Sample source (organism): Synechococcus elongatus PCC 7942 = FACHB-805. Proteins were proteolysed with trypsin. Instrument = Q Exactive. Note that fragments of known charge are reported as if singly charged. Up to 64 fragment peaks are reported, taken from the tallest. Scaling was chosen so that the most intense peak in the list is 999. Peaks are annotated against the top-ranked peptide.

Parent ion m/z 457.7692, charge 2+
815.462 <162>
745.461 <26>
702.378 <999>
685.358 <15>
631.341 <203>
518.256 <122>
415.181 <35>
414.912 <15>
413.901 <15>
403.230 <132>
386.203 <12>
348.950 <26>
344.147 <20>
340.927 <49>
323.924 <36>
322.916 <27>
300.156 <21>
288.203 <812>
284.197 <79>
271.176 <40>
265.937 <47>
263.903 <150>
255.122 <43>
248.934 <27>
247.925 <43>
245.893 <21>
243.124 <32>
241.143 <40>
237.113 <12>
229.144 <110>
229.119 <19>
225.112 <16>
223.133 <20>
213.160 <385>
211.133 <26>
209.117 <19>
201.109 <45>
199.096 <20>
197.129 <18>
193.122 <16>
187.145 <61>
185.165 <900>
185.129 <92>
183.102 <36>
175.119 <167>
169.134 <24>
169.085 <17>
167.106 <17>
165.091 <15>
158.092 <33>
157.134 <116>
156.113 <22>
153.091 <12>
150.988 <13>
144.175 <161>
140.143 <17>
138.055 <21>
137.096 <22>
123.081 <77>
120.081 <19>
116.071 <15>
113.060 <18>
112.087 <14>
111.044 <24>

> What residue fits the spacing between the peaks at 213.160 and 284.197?
A gap of 71.037 fits alanine (A), residue mass 71.037.

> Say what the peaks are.
112.087	imm(R-NH3)
157.134	LA-CO internal
158.092	y1-NH3
175.119	y1
185.129	LA internal
185.165	a2
213.160	b2
229.119	LD internal
271.176	y2-NH3
284.197	b3
288.203	y2
300.156	ALD internal
344.147	LDD internal
386.203	y3-NH3
403.230	y3
415.181	ALDD internal
518.256	y4
631.341	y5
685.358	y6-NH3
702.378	y6
815.462	y7

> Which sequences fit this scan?
VLALDDLR (secure)

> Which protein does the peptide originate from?
Indole-3-glycerol phosphate synthase (trpC, Q8KPR4), residues 206 to 213.